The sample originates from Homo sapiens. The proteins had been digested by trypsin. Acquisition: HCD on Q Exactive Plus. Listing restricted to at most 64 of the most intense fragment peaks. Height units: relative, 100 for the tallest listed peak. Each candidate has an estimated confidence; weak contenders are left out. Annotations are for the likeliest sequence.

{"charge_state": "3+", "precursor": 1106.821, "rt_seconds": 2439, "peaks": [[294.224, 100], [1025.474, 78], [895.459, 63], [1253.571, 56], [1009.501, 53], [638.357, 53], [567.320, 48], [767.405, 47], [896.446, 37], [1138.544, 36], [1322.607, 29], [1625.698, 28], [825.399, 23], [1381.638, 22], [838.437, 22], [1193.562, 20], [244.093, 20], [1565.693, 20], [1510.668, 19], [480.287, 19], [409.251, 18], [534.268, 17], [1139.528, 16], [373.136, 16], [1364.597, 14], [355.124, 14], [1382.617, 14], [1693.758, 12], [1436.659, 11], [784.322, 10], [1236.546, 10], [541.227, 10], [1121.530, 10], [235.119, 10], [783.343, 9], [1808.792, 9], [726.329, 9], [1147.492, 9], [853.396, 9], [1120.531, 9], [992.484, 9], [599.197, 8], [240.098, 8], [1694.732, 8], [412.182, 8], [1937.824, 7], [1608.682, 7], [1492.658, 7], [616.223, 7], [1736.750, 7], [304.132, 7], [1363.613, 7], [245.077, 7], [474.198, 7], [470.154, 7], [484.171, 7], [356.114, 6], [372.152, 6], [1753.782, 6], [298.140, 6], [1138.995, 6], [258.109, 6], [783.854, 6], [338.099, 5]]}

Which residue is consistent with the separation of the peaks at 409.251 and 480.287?
The residue matching the gap of 71.036 is alanine (A), residue mass 71.037.

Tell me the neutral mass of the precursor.
With 1.00728 as the proton mass, (m/z − 1.00728) × 3 = 3317.441 Da.

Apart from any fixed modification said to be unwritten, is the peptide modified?
Yes. Reportable: a heavy SILAC label on R31.

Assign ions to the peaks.
294.224 -> y2 +LR(+6.02); 409.251 -> y3 +D; 480.287 -> y4 +A; 567.320 -> y5 +S; 638.357 -> y6 +A; 767.405 -> y7 +E; 838.437 -> y8 +A; 895.459 -> y9 +G; 1009.501 -> y10 +N; 1138.544 -> y11 +E; 1253.571 -> y12 +D; 1381.638 -> y13 +Q; 1510.668 -> y14 +E; 1625.698 -> y15 +D; 1147.492 -> y21++; 304.132 -> b3 +TAM; 726.329 -> b7; 825.399 -> b8 +V; 1025.474 -> b10 +AE; 1193.562 -> b12 +PA; 1322.607 -> b13 +E; 1436.659 -> b14 +N; 1565.693 -> b15 +E; 783.343 -> b15++; 1693.758 -> b16 +Q; 1808.792 -> b17 +D; 1937.824 -> b18 +E; 992.484 -> y10-NH3; 1120.531 -> y11-H2O; 1236.546 -> y12-NH3; 1363.613 -> y13-H2O; 1364.597 -> y13-NH3; 1492.658 -> y14-H2O; 1608.682 -> y15-NH3; 474.198 -> b5-H2O; 235.119 -> internal PH; 240.098 -> internal EQ-H2O; 244.093 -> internal EN; 245.077 -> internal DE; 258.109 -> internal EQ; 298.140 -> internal AEP; 355.124 -> internal ENE-H2O; 372.152 -> internal NEQ; 373.136 -> internal ENE; 412.182 -> internal PAEN; 534.268 -> internal PHVAE; 541.227 -> internal PAENE; 1121.530 -> y11-H2O M+1

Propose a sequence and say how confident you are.
TAMSTPHVAEPAENEQDEQDENGAEASADLR(+6.02)
Certainty: confident

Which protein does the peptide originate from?
Moesin (MSN, P26038), residues 465 to 495.

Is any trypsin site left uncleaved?
Missed sites: 0.

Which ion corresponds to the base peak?
m/z 294.224, ion y2, the last 2 residues (LR), charge 1+.

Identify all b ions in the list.
b3, b7, b8, b10, b12, b13, b14, b15, b16, b17 and b18.